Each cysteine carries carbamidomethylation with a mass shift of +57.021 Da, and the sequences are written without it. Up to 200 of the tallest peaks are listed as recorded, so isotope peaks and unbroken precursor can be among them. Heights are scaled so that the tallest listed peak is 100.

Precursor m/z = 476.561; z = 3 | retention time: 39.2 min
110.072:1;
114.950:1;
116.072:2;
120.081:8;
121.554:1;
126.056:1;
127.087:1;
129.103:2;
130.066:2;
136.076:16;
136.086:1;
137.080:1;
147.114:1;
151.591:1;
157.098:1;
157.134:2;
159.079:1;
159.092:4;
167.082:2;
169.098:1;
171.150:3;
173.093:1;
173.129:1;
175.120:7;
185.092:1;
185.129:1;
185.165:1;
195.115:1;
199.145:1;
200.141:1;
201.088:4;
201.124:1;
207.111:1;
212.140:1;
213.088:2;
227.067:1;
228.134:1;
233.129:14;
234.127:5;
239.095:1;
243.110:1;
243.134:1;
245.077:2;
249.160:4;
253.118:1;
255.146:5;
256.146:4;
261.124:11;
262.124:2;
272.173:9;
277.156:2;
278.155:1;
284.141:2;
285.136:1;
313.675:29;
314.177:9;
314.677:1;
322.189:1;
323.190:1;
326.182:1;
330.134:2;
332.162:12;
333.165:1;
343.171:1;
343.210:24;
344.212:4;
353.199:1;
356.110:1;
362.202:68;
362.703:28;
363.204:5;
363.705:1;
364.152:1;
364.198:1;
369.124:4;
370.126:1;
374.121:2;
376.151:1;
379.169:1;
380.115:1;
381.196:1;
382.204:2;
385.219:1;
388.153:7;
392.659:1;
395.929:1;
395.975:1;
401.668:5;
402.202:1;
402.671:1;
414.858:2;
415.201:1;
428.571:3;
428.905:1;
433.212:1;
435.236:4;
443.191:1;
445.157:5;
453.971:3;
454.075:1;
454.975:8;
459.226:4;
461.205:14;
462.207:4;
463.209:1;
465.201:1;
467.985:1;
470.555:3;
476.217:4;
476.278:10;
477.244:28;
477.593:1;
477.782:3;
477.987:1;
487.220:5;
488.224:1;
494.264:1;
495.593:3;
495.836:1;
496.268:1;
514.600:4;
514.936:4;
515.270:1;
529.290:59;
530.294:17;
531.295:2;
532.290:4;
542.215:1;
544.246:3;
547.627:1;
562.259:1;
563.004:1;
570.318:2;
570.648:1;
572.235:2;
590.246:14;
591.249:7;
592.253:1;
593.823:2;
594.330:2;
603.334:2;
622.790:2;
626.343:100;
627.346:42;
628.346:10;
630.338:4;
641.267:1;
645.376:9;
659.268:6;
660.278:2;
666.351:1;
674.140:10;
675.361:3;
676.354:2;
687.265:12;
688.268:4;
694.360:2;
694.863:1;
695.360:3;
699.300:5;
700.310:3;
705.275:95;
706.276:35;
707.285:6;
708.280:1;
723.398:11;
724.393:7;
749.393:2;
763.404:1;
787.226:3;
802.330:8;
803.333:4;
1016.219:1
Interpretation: PYAEEDPPWAPR
Confidence: near certain, 99%
Other possibilities: none found
Modifications: none
Share of listed intensity explained: 73%
Species: Homo sapiens
Neutral mass: 1426.661 Da
Order not shown by the fragments: P1-Y2
Interpreted peaks:
175.120 → y_1
272.173 → y_2
343.210 → y_3
529.290 → y_4
626.343 → y_5
313.675 → y_5++
723.398 → y_6
362.202 → y_6++
261.124 → b_2
332.162 → b_3
461.205 → b_4
590.246 → b_5
705.275 → b_6
802.330 → b_7
255.146 → y_2-NH3
326.182 → y_3-NH3
243.110 → b_2-H2O
443.191 → b_4-H2O
572.235 → b_5-H2O
687.265 → b_6-H2O
233.129 → a_2
433.212 → a_4
470.555 → prec-H2O+++
169.098 → internal-AP
173.093 → internal-AE-CO
185.092 → internal-DP-CO
195.115 → internal-PP
201.088 → internal-AE
213.088 → internal-DP
227.067 → internal-ED-H2O
245.077 → internal-ED
256.146 → internal-PW-CO
284.141 → internal-PW
330.134 → internal-AEE
356.110 → internal-EED-H2O
364.152 → internal-YAE
374.121 → internal-EED
381.196 → internal-PPW
445.157 → internal-AEED
136.076 → imm Y
159.092 → imm W
137.080 → imm Y M+1
262.124 → b_2 M+1
314.177 → y_5++ M+1
314.677 → y_5++ M+2
333.165 → b_3 M+1
344.212 → y_3 M+1
362.703 → y_6++ M+1
363.204 → y_6++ M+2
363.705 → y_6++ M+3
462.207 → b_4 M+1
463.209 → b_4 M+2
530.294 → y_4 M+1
531.295 → y_4 M+2
591.249 → b_5 M+1
592.253 → b_5 M+2
627.346 → y_5 M+1
628.346 → y_5 M+2
688.268 → b_6-H2O M+1
706.276 → b_6 M+1
707.285 → b_6 M+2
803.333 → b_7 M+1

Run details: This one is from Homo sapiens. Fragmentation used: HCD.